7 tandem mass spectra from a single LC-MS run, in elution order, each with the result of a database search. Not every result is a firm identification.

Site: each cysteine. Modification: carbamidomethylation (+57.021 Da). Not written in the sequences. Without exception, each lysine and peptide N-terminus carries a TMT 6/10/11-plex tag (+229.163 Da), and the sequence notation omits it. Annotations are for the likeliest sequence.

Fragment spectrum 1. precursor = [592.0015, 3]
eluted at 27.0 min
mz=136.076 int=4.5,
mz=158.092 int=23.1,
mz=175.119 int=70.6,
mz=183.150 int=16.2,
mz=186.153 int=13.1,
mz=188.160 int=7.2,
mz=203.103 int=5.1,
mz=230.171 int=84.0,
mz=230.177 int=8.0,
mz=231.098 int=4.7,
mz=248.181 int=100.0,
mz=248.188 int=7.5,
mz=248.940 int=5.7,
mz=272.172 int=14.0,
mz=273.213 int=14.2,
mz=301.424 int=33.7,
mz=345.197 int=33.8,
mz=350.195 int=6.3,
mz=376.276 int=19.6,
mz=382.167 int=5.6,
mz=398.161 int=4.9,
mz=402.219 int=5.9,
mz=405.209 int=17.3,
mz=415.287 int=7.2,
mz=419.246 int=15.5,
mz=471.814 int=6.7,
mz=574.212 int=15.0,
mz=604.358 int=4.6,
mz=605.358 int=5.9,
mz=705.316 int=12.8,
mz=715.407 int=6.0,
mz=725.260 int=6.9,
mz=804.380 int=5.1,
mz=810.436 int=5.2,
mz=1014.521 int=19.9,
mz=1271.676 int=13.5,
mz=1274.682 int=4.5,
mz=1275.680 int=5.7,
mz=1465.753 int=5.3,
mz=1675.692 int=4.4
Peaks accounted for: 175.119 is y1+ | 405.209 is y3+ | 705.316 is y6+ | 804.380 is y7+ | 1014.521 is y9+ | 345.197 is b1+ | 402.219 is b2+ | 158.092 is y1-NH3+ | 230.171 is cleaved tag
Top hit: DGKPIVNGETER selected as M+1
Confidence: 0.99

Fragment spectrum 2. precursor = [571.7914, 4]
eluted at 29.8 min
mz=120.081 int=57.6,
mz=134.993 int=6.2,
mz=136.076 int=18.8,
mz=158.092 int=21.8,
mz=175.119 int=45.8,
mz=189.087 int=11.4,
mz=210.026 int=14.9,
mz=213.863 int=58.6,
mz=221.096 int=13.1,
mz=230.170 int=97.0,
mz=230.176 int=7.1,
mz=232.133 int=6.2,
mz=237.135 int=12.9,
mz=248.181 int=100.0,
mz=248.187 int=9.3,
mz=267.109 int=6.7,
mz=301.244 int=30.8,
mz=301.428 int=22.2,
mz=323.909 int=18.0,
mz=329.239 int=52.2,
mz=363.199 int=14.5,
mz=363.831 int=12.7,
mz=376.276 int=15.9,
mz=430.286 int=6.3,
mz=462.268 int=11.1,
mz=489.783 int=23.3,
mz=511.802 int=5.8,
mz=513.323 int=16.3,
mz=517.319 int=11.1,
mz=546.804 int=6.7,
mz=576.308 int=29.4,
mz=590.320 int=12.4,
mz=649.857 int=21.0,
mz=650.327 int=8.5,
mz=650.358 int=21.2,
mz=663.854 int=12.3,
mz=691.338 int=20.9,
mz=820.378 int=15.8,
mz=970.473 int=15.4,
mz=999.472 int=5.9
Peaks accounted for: 175.119 is y1+ | 363.199 is y3+ | 462.268 is y4+ | 576.308 is y5+ | 691.338 is y6+ | 820.378 is y7+ | 329.239 is b1+ | 513.323 is b3+ | 489.783 is b7++ | 546.804 is b8++ | 590.320 is b9++ | 663.854 is b10++ | 158.092 is y1-NH3+ | 301.244 is a1+ | 189.087 is internal ST | 267.109 is internal HE | 650.327 is internal PSPRPD | 120.081 is immonium F | 230.170 is cleaved tag
Top hit: VPSPRPDNSFHEN[Deamidated]NVSTR selected as M+1
Confidence: 0.85
Alternatives: something else (0.15)

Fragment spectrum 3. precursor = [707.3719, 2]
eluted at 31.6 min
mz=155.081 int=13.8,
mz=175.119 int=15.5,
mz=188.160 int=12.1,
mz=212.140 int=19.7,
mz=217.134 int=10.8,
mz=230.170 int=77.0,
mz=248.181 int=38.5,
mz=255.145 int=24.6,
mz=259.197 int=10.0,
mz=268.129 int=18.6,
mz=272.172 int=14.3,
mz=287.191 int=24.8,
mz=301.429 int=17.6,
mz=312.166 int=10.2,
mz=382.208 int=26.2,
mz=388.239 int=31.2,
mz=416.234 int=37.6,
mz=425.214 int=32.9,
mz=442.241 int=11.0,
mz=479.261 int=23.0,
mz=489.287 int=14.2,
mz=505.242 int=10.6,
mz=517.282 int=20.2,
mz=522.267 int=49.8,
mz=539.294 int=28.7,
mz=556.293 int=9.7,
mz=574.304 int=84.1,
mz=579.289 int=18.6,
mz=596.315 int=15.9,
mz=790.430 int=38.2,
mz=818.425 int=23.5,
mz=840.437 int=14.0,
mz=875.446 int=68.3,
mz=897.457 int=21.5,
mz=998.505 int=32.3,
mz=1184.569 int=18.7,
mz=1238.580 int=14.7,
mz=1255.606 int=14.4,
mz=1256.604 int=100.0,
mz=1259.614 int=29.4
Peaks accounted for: 175.119 is y1+ | 272.172 is y2+ | 442.241 is y4+ | 539.294 is y5+ | 596.315 is y6+ | 840.437 is y8+ | 897.457 is y9+ | 998.505 is y10+ | 287.191 is b1+ | 416.234 is b2+ | 517.282 is b3+ | 574.304 is b4+ | 818.425 is b6+ | 875.446 is b7+ | 255.145 is y2-NH3+ | 312.166 is y3-NH3+ | 425.214 is y4-NH3+ | 522.267 is y5-NH3+ | 579.289 is y6-NH3+ | 556.293 is b4-H2O+ | 259.197 is a1+ | 388.239 is a2+ | 489.287 is a3+ | 790.430 is a6+ | 155.081 is internal GP | 268.129 is internal GPP[Oxidation] | 230.170 is cleaved tag
Top hit: GETGPFGPP[Oxidation]GPR
Confidence: 0.75
Alternatives: something else (0.25)

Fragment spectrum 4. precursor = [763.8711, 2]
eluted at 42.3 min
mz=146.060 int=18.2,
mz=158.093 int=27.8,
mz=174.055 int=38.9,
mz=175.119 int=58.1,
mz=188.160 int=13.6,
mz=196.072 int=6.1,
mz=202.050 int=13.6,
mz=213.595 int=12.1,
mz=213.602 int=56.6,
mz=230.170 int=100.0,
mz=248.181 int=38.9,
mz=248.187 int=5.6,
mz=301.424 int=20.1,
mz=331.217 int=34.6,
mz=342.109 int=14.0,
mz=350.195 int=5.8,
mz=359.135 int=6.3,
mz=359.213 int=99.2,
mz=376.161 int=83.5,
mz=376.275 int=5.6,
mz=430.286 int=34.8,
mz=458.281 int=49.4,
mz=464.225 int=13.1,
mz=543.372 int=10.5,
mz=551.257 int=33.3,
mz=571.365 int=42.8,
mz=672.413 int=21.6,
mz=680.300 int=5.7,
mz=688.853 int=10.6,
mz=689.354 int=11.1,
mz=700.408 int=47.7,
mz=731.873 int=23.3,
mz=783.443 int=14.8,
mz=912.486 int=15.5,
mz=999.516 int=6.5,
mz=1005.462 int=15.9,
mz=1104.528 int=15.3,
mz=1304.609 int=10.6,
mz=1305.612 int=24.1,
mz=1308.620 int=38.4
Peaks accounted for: 175.119 is y1+ | 464.225 is y3+ | 551.257 is y4+ | 680.300 is y5+ | 359.213 is b1+ | 458.281 is b2+ | 571.365 is b3+ | 700.408 is b4+ | 158.093 is y1-NH3+ | 376.161 is y2-NH3+ | 1005.462 is y8-CH4SO+ | 1104.528 is y9-CH4SO+ | 783.443 is b5-CH4SO+ | 912.486 is b6-CH4SO+ | 999.516 is b7-CH4SO+ | 331.217 is a1+ | 430.286 is a2+ | 543.372 is a3+ | 672.413 is a4+ | 731.873 is precursor-CH4SO++ | 230.170 is cleaved tag
Top hit: EVLEM[Oxidation]ESAW[Dioxidation]R
Confidence: 0.90

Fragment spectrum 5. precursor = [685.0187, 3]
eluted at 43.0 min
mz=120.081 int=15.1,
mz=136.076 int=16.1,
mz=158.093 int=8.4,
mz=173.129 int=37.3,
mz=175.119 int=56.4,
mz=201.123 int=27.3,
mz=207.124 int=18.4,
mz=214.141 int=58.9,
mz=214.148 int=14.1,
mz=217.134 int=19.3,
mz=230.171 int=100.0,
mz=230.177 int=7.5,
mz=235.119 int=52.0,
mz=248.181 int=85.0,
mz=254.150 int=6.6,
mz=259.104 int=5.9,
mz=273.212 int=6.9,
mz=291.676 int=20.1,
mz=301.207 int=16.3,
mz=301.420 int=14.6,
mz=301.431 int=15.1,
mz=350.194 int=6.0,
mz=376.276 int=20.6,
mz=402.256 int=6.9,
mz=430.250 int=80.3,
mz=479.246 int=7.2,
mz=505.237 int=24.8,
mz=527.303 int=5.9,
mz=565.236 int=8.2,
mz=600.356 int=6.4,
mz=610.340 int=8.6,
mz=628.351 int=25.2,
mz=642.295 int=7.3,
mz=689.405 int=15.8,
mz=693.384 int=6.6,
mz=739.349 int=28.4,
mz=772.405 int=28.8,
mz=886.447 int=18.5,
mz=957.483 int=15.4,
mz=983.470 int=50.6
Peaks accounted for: none made
Top hit: no peptide assigned

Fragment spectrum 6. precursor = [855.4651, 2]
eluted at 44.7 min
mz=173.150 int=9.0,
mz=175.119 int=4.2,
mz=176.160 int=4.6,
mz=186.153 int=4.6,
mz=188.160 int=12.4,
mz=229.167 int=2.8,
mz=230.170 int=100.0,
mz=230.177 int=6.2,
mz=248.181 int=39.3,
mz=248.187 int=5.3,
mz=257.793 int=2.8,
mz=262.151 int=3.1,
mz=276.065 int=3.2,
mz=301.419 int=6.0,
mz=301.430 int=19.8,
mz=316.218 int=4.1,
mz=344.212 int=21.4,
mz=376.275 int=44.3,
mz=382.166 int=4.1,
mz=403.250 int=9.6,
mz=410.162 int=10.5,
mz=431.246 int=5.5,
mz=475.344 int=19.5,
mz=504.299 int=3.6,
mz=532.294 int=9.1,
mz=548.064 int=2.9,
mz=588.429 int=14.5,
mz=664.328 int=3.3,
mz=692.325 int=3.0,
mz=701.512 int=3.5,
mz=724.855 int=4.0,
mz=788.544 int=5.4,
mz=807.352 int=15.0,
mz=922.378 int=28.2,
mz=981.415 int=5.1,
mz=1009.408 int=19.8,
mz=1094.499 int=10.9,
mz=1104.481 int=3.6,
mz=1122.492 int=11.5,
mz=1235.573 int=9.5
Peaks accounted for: 376.275 is y1+ | 475.344 is y2+ | 588.429 is y3+ | 701.512 is y4+ | 788.544 is y5+ | 344.212 is b1+ | 431.246 is b2+ | 532.294 is b3+ | 692.325 is b4+ | 807.352 is b5+ | 922.378 is b6+ | 1009.408 is b7+ | 1122.492 is b8+ | 1235.573 is b9+ | 1104.481 is b8-H2O+ | 316.218 is a1+ | 403.250 is a2+ | 504.299 is a3+ | 664.328 is a4+ | 981.415 is a7+ | 1094.499 is a8+ | 276.065 is internal CD | 230.170 is cleaved tag
Top hit: NSTCDDSILVK
Confidence: 0.99

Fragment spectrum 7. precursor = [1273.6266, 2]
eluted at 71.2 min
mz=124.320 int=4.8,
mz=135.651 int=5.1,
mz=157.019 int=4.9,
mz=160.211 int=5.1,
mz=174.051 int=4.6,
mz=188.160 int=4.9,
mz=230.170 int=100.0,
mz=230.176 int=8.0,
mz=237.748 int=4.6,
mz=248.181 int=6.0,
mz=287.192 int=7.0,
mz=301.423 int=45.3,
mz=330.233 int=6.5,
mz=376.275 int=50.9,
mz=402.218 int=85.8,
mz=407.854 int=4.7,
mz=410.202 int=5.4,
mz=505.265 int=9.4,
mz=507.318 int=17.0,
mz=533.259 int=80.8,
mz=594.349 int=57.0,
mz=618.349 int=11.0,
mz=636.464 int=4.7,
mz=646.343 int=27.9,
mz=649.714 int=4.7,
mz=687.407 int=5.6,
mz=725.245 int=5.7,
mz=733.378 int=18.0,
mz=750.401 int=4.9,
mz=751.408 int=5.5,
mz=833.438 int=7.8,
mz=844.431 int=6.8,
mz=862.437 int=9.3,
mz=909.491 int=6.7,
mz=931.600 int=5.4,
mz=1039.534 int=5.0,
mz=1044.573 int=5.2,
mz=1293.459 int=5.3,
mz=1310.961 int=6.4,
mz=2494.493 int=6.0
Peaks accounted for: 376.275 is y1+ | 507.318 is y2+ | 594.349 is y3+ | 909.491 is y6+ | 287.192 is b1+ | 402.218 is b2+ | 533.259 is b3+ | 646.343 is b4+ | 733.378 is b5+ | 505.265 is a3+ | 618.349 is a4+ | 230.170 is cleaved tag
Top hit: GDMISQSGLSN[Deamidated]STESLDSMK
Confidence: 0.50
Alternatives: GDMISQSGLSNSTESLDSMK selected as M+1 (0.20); GDMISQ[Deamidated]SGLSNSTESLDSMK (0.15)
The 1 Da shift has two readings: isotope or deamidation.

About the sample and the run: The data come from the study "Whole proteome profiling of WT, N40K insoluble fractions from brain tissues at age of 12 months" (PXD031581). The sample under study is from Mus musculus. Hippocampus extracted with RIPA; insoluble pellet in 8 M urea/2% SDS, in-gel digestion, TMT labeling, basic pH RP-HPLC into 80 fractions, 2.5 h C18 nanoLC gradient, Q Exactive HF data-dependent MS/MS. Recorded for this sample: run type: fraction series; material: hippocampus; time: 12 months of age; extract: RIPA-insoluble fraction (8 M urea, 2% SDS); tmt mix: wild type and N40K transgenic; fraction: 35. Proteolysis was carried out with trypsin. Precursors were fragmented using HCD; instrument: Q Exactive HF.